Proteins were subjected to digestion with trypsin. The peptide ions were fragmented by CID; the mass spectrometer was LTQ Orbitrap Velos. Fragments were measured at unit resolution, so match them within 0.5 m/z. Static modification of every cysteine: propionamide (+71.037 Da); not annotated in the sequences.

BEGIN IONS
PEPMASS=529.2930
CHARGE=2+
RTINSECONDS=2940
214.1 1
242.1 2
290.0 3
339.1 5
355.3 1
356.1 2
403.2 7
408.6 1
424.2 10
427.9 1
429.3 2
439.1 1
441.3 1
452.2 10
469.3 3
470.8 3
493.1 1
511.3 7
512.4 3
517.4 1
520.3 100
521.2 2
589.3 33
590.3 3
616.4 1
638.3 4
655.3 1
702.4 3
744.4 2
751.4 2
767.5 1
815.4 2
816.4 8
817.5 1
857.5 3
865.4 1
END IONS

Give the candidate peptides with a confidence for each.
QINIWIDR (confidence 99%)

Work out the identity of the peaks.
520.3: p-H2O(2+), 589.3: y4, 452.2: b4-NH3, 816.4: y6, 403.2: y3, 339.1: b3-NH3, 638.3: b5-NH3, 702.4: y5, 469.3: b4, 290.0: y2, 590.3: y4 13C, 751.4: b6-NH3, 817.5: y6 13C, 655.3: b5

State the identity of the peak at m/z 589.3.
Peak at m/z 589.3, assigned y4: the last 4 residues (WIDR), charge 1+.

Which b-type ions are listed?
b4 and b5.

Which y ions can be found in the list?
y2, y3, y4, y5 and y6.